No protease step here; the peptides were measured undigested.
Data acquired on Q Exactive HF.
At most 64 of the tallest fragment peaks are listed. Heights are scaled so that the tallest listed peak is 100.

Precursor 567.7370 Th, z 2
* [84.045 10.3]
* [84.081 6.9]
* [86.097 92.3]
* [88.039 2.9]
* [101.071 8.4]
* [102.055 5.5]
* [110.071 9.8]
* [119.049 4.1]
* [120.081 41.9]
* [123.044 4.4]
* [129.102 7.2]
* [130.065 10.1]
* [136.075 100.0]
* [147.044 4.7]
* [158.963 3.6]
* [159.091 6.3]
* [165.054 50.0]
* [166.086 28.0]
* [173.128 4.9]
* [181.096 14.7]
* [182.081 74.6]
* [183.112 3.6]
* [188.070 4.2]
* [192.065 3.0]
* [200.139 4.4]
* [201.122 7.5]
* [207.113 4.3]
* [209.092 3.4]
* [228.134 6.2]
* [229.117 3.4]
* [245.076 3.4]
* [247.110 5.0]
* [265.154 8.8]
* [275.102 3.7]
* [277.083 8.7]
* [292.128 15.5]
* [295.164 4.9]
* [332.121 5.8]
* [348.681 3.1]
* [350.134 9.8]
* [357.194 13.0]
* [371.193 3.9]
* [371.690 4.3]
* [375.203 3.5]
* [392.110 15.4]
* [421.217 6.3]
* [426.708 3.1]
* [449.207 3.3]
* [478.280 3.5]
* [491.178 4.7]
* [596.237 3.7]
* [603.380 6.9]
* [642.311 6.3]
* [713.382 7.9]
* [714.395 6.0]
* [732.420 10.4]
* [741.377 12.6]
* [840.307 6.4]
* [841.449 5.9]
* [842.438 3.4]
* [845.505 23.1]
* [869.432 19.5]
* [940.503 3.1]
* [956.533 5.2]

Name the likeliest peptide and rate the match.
{"FSDVM[+15.9949]EDLY": "secure, 99%"}

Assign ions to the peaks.
84.05 imm(E-H2O); 86.10 imm(L/I); 88.04 imm(D); 102.06 imm(E); 120.08 imm(F); 136.08 imm(Y); 182.08 y1; 201.12 int. DL-CO; 207.11 a2; 229.12 int. DL; 245.08 int. ED; 247.11 int. VM[+15.9949]; 277.08 int. M[+15.9949]E; 295.16 y2; 332.12 b3-H2O; 350.13 b3; 392.11 int. M[+15.9949]ED; 449.21 b4; 491.18 int. DVM[+15.9949]E; 596.24 b5; 840.31 b7

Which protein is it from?
Ribonucleoside-diphosphate reductase large subunit (RRM1, P23921), residues 94 to 102.

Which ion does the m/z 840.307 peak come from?
m/z 840.307 is labelled b7, which refers to the first 7 residues (FSDVMED), charge 1+.

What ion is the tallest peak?
m/z 136.075 is imm(Y): the immonium ion of tyrosine.